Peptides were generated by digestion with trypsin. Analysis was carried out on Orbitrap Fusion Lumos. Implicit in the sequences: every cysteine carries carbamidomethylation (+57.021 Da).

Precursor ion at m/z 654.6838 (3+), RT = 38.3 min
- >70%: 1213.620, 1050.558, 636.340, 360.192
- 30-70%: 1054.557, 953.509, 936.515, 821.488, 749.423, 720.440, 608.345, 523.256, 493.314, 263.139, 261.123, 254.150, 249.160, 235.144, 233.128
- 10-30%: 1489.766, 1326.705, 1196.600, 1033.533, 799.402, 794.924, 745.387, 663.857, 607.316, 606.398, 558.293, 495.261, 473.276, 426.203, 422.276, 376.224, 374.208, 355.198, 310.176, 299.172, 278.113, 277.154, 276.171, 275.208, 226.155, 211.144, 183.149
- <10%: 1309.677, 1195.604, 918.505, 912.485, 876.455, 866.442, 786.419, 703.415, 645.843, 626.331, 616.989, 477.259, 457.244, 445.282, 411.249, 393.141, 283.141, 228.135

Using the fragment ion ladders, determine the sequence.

Taking the precursor at m/z 654.6838 with its charge of 3+, we get a neutral mass of 1961.030 Da.

Stepping through the y ions from the C-terminus, beginning from water plus a proton (19.018):
y2 275.208: +256.190 = perhaps K + K
y3 422.276: +147.068 = F
y4 493.314: +71.038 = A
y5 606.398: +113.084 = L/I
y6 720.440: +114.042 = N
y7 821.488: +101.048 = T
y8 936.515: +115.027 = D
y9 1050.558: +114.043 = N
y10 1213.620: +163.062 = Y
y11 1326.705: +113.085 = L/I
y12 1489.766: +163.061 = Y
Subtracting the last y ion from MH+: 472.27 = a stretch of undetermined residues

b series, N-terminal residue first, counted from a proton (1.007):
b2 211.144: +210.137 = possibly L/I + P
b3 374.208: +163.064 = Y
b4 473.276: +99.068 = V
b5 636.340: +163.064 = Y
b6 749.423: +113.083 = L/I
b7 912.485: +163.062 = Y

Sequence with mass gaps: [210.137 Da]YVYLYNDTNLAF[256.190 Da]. Leu and Ile weigh the same, so both are written L.

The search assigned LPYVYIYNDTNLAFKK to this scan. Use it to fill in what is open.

- LP: calculated 210.137, observed 210.137
- KK: calculated 256.190, observed 256.190
Its calculated mass is 1961.030 Da, and the precursor gives 1961.030.

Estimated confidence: 0.99
Matched peaks: 1213.62: y10; 360.19: internal-PYV; 1050.56: y9; 636.34: b5; 261.12: internal-PY; 233.13: internal-PY-28; 523.26: internal-PYVY; 263.14: internal-YV; 821.49: y7; 249.16: internal-YI-28; 936.52: y8; 493.31: y4; 235.14: internal-YV-28; 720.44: y6; 749.42: b6; 608.35: a5; 606.40: y5; 426.20: internal-YVY; 422.28: y3; 1326.71: y11; 275.21: y2; 183.15: a2; 211.14: b2; 1489.77: y12; 473.28: b4; 374.21: b3; 1033.53: y9-17; 1196.60: y10-17; 607.32: y10^2; 799.40: internal-PYVYIY; 277.15: internal-YI; 276.17: internal-FK; 745.39: y12^2; 278.11: internal-YN; 663.86: y11^2; 794.92: y13^2; 299.17: internal-NLA; 376.22: internal-VYI; 228.14: internal-NL; 876.46: y14^2; 616.99: y15^3; 393.14: internal-YND; 918.51: y8-18; 1195.60: y10-18; 445.28: a4; 1309.68: y11-17; 411.25: y7^2; 912.49: b7; 703.42: y6-17